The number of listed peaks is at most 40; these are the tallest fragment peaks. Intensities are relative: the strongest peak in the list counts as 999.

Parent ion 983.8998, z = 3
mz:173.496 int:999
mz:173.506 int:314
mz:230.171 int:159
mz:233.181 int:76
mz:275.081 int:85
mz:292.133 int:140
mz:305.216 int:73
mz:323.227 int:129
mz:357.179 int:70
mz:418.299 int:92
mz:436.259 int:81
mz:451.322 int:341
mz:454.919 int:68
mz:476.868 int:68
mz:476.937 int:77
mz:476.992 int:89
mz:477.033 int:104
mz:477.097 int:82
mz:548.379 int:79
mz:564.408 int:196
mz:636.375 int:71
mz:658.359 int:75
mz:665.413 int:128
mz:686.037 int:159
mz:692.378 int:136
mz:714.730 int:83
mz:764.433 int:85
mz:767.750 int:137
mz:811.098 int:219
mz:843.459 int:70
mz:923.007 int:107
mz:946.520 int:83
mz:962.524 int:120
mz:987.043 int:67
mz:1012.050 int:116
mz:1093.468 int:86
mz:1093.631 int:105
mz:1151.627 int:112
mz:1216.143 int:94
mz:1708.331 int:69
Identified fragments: {"451.322": "y1 +K[TMTpro]", "564.408": "y2 +I", "1093.631": "y14^2", "436.259": "b1 +[TMTpro]-M", "636.375": "b3 +LS", "764.433": "b4 +Q", "962.524": "b12^2", "1012.050": "b13^2 +V", "305.216": "intact tag"}
Interpretation: [TMTpro]-MLSQPLK[TMTpro]DSDAEVYSIIK[TMTpro]
Estimated confidence: 90%
Close rivals: none found
Mods: a TMTpro tag on the N-terminus, a TMTpro tag on K7 and a TMTpro tag on K18
Elemental formula: C114[13C]21H224N24[15N]6O39S
Monoisotopic mass: 2948.6714 Da
Precursor mass error: +2.1 ppm
Matched intensity: 22%
Bonds covered: 7 of 17
Protein match: Serine hydroxymethyltransferase, cytosolic (Shmt1, P50431)
Residues: 15-32
Taxon: Mus musculus
Order not fixed by the main ion series: L2-S3, P5-E12, Y14-I16

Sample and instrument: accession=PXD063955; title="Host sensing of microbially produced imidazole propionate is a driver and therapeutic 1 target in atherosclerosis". Taxonomy: Mus musculus. Enzymatic digestion was performed using trypsin. Peptides were fragmented with HCD and the spectra were recorded on Orbitrap Fusion.